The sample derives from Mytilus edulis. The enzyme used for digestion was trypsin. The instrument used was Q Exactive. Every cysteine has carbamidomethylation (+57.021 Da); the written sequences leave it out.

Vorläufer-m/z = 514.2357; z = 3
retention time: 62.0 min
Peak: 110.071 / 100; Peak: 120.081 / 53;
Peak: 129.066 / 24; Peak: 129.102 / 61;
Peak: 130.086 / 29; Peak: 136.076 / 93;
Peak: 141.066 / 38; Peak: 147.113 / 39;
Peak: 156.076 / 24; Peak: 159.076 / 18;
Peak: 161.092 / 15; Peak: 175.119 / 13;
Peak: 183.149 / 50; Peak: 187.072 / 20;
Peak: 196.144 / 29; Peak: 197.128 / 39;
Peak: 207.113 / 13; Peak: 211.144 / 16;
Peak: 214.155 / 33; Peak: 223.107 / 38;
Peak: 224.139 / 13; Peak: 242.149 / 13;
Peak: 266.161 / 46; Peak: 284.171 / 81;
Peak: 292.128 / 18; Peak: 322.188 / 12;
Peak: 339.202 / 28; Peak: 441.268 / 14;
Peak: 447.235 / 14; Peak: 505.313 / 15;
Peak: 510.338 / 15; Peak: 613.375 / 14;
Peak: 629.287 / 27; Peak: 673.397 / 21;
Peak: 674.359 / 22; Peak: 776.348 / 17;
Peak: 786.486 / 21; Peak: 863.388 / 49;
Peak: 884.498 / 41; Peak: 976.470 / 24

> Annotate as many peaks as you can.
y1 +K: 147.113
y2 +H: 284.171
y3^2 +E: 207.113
y5 +SE: 629.287
y7 +SF: 863.388
y8 +I: 976.470
b2 +AD: 187.072
y1-H2O: 129.102
y1-NH3: 130.086
y2-H2O: 266.161
a2: 159.076
internal QI-CO: 214.155
internal QI: 242.149
internal YQ: 292.128
imm(H): 110.071
imm(F): 120.081
imm(Y): 136.076

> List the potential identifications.
ADSYQISFSEEHK
Confidence: 99%

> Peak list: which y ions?
y1, y2, y3, y5, y7 and y8.

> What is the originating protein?
Translocon-associated protein subunit delta (MEDL_66178, A0A8S3VLV0), residues 75 to 87.

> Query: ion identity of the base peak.
m/z 110.071 is identified as imm(H), representing the immonium ion of histidine.

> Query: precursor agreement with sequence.
Since the calculated m/z is 514.2353, the error works out to +0.7 ppm.